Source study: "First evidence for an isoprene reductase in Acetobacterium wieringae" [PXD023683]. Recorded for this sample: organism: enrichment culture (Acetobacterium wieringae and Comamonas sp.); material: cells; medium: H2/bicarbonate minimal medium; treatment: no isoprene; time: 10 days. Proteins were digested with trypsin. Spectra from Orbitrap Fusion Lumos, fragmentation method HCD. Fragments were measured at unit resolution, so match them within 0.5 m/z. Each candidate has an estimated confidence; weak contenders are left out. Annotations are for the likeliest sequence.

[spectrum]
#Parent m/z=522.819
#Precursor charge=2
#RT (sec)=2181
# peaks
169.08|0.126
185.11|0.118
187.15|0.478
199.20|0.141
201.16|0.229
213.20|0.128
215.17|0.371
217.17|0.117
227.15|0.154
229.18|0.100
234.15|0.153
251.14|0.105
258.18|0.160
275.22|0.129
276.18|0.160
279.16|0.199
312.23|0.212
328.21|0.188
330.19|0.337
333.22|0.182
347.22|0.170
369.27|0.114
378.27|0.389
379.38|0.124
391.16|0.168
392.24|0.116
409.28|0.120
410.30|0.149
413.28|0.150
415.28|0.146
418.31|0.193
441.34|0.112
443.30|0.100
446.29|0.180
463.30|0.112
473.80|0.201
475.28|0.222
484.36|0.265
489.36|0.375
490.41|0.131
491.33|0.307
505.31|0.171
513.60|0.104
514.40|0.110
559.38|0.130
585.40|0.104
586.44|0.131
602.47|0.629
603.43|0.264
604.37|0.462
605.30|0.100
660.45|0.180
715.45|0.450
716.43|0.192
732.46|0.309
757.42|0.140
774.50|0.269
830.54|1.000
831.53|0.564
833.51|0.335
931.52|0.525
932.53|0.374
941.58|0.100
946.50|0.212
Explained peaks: 187.15 = a2 | 215.17 = b2 | 217.17 = y2-NH3 | 234.15 = y2 | 312.23 = b3-H2O | 330.19 = b3 | 347.22 = y3 | 415.28 = a4 | 418.31 = y4 | 443.30 = b4 | 489.36 = y5 | 490.41 = y5 13C | 585.40 = y6-NH3 | 602.47 = y6 | 603.43 = y6 13C | 715.45 = y7 | 716.43 = y7 13C | 830.54 = y8 | 831.53 = y8 13C | 931.52 = y9 | 932.53 = y9 13C
Best match: LTDIIAAISK (prob. 99%)
Mods: none | Formula: C47H85N11O15 | Calculated monoisotopic mass: 1043.6227 Da | Bond coverage: 8 of 9 | Precursor neutral mass: 1043.623 Da | Stretches of unproven order: S9-K10